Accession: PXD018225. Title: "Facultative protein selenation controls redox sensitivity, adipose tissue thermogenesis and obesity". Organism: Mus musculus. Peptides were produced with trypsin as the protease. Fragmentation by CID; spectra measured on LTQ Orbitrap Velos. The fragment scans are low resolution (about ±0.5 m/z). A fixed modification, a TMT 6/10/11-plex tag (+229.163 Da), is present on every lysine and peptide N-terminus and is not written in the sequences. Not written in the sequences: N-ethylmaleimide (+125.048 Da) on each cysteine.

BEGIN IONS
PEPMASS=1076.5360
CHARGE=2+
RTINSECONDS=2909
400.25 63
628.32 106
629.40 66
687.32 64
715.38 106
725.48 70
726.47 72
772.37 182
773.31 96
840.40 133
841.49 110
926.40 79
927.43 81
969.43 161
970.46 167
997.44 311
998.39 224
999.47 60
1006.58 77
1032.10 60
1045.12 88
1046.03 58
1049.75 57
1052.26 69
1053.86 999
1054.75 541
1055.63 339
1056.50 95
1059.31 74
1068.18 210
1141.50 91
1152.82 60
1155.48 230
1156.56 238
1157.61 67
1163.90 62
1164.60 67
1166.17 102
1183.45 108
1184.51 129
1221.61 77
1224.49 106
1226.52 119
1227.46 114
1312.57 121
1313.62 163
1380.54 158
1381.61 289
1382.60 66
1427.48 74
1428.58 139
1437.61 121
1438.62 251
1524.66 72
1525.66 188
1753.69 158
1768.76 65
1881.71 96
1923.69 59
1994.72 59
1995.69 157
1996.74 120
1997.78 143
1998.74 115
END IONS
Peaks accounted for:
- 997.44: b8
- 1155.48: y11
- 998.39: b8 13C
- 772.37: b5
- 969.43: y9
- 1380.54: y14
- 840.40: y8
- 1312.57: b11
- 1437.61: y15
- 1226.52: y12
- 1227.46: y12 13C
- 1183.45: b10
- 715.38: b4
- 628.32: b3 or y6
- 773.31: b5 13C
- 926.40: b7
- 1427.48: b12
- 725.48: y7
- 687.32: a4
- 400.25: b2
Matches:
- GLCSGPGAGEES[Formyl]PAATLPR | 0.70
- GLCSGPGAGEESPAAT[Formyl]LPR | 0.15
Species: Mus musculus; Precursor neutral mass: 2151.057 Da